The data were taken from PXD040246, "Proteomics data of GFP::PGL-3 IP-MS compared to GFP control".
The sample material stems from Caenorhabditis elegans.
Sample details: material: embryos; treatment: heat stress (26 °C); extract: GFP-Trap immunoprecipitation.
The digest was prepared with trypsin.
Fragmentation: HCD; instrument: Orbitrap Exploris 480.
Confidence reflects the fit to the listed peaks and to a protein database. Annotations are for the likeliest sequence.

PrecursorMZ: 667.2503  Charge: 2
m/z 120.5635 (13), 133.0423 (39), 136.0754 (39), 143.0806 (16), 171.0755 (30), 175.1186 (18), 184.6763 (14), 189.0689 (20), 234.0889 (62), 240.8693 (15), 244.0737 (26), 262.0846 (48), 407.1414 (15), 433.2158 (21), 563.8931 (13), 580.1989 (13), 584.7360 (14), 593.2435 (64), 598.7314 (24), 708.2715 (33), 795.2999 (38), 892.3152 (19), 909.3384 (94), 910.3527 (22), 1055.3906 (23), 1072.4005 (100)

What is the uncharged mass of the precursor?
1332.486 Da [(m/z − 1.00728) × 2].

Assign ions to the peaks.
175.1186 -> y1 | 433.2158 -> y4 | 593.2435 -> y5 | 708.2715 -> y6 | 795.2999 -> y7 | 909.3384 -> y8 | 1072.4005 -> y9 | 262.0846 -> b2 | 892.3152 -> y8-NH3 | 1055.3906 -> y9-NH3 | 244.0737 -> b2-H2O | 407.1414 -> b3-H2O | 133.0423 -> a1 | 234.0889 -> a2 | 136.0754 -> imm Y

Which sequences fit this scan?
  C(cam)TYNSDC(cam)GSNR (99%)

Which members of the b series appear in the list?
b2.

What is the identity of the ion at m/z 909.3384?
The m/z 909.3384 peak is y8, meaning the last 8 residues (NSDCGSNR), charge 1+.

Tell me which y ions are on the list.
y1, y4, y5, y6, y7, y8 and y9.